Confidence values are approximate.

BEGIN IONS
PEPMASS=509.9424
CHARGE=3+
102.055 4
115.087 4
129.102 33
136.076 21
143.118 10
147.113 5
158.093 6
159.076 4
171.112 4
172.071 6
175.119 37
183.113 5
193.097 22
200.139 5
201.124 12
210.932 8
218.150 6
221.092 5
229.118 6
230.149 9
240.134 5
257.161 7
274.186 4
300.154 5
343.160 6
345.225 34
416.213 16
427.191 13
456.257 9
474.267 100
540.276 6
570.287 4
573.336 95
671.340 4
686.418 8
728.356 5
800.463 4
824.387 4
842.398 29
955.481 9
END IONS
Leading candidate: TKGEPGTGNIVEAVR (confident, 98%)
PTMs: none | Elemental formula: C64H110N20O23 | Calculated monoisotopic mass: 1526.8053 Da | Precursor error: +0.1 ppm | Matched intensity: 78% | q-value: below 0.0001 | Protein match: Pyridoxal 5'-phosphate synthase subunit PdxS (pdxS, P37527) | Neutral mass: 1526.805 Da
What each peak is: 175.119 = y1 | 274.186 = y2 | 345.225 = y3 | 474.267 = y4 | 573.336 = y5 | 686.418 = y6 | 800.463 = y7 | 230.149 = b2 | 416.213 = b4 | 570.287 = b6 | 671.340 = b7 | 728.356 = b8 | 842.398 = b9 | 955.481 = b10 | 158.093 = y1-17 | 257.161 = y2-17 | 456.257 = y4-18 | 824.387 = b9-18 | 143.118 = internal AV-28 | 159.076 = internal GT | 171.112 = internal AV | 172.071 = internal GN | 201.124 = internal VE-28 | 229.118 = internal VE | 300.154 = internal VEA | 427.191 = internal PGTGN | 540.276 = internal PGTGNI | 102.055 = immonium E

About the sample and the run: The sample was prepared from Bacillus subtilis subsp. subtilis str. 168. For digestion, trypsin was used. Measurements were performed with Q Exactive as the instrument.